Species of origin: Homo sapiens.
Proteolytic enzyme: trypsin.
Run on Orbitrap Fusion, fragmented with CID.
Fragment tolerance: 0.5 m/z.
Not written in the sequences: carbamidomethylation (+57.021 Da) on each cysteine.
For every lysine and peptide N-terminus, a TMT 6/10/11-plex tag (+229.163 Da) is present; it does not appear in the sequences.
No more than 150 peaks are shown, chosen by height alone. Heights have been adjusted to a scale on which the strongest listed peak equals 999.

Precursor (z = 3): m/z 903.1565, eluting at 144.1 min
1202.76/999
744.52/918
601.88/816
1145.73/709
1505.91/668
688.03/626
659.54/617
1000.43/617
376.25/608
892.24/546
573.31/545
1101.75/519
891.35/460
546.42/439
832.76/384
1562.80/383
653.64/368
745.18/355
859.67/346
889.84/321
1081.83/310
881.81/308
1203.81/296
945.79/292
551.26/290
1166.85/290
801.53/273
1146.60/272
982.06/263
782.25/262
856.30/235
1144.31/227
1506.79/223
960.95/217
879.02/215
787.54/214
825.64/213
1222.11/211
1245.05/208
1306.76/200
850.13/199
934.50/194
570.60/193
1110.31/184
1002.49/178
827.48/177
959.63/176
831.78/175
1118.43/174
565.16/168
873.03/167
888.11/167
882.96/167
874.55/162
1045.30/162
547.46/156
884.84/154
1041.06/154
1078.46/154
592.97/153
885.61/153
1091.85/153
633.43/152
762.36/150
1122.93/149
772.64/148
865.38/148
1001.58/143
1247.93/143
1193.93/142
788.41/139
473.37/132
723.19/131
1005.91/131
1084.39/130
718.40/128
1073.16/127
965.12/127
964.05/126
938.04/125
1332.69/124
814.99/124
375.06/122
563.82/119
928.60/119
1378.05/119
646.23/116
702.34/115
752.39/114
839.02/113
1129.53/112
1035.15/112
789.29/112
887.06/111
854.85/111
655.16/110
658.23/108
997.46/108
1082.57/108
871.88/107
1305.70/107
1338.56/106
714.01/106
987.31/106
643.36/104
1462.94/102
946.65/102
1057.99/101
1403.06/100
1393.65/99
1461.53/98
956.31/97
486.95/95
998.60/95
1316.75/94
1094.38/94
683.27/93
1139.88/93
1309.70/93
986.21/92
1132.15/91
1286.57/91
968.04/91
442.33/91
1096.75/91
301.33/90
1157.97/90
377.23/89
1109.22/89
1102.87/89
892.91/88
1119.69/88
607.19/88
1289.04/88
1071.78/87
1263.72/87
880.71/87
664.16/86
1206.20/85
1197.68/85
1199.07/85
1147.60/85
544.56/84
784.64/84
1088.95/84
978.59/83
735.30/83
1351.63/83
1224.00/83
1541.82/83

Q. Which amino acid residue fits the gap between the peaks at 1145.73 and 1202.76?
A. gap=57.03; residue=glycine (G); residue mass=57.02

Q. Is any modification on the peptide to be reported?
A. Yes, report oxidation on M9.

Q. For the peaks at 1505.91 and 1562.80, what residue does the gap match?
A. A difference of 56.89 is observed; it matches glycine (G), residue mass 57.02.

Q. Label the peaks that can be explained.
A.
| m/z | ion |
|---|---|
| 376.25 | y_1 +K |
| 546.42 | y_3 +GL |
| 659.54 | y_4 +L |
| 787.54 | y_5 +Q |
| 1145.73 | y_8 +PNF |
| 573.31 | y_8^2+ |
| 1202.76 | y_9 +G |
| 601.88 | y_9^2+ |
| 643.36 | b_3 +NWI |
| 1000.43 | b_6 +EEV |
| 1305.70 | b_9 +TGM(ox) |
| 1505.91 | b_11 +SI |
| 1562.80 | b_12 +G |
| 1081.83 | b_17^2+ |
| 1110.31 | b_18^2+ +G |
| 1166.85 | b_19^2+ +L |
| 688.03 | b_10-H2O^2+ |
| 744.52 | b_11-H2O^2+ |
| 377.23 | y_1 M+1 |
| 547.46 | y_3 M+1 |
| 788.41 | y_5 M+1 |
| 1001.58 | b_6 M+1 |
| 1146.60 | y_8 M+1 |
| 1203.81 | y_9 M+1 |
| 1506.79 | b_11 M+1 |

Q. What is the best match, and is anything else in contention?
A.
1) NWIEEVTGM(ox)SIGPNFQLGLK (99%)